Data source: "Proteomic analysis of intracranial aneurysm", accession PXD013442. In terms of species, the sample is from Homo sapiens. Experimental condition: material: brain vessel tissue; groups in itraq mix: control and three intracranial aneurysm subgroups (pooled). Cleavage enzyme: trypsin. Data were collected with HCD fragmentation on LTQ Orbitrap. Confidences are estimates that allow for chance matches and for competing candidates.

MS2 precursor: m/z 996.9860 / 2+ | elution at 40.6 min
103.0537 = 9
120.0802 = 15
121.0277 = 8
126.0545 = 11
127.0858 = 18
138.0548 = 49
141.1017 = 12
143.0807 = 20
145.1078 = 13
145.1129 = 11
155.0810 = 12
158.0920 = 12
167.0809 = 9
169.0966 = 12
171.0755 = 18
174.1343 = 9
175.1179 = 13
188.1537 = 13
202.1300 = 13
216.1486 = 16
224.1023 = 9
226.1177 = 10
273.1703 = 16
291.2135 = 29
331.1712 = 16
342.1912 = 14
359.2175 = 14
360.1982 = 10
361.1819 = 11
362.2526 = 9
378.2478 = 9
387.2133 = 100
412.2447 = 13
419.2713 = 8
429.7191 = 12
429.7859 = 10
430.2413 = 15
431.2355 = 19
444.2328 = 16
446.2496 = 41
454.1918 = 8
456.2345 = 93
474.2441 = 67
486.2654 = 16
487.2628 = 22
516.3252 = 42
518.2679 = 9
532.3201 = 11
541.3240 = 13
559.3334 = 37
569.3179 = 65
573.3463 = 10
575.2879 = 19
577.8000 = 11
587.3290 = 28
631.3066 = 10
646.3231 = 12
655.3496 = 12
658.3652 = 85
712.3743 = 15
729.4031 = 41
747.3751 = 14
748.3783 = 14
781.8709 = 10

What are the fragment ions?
{"y1": 175.1179, "y3": 360.1982, "y4": 431.2355, "y5": 518.2679, "y6": 575.2879, "y7": 646.3231, "y8": 747.3751, "b1": 216.1486, "b2": 273.1703, "b3": 387.2133, "b4": 474.2441, "b5": 587.3290, "b6": 658.3652, "b7": 729.4031, "y1-NH3": 158.0920, "y3-H2O": 342.1912, "b4-H2O": 456.2345, "b5-H2O": 569.3179, "b7-NH3": 712.3743, "a1": 188.1537, "a3": 359.2175, "a4": 446.2496, "a5": 559.3334, "internal-AA": 143.0807, "cleaved tag": 145.1078}

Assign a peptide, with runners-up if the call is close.
(+144.10)-AGNSLAASTAEETAGSAQGR
Posterior probability: 99%

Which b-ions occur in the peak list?
b1, b2, b3, b4, b5, b6 and b7.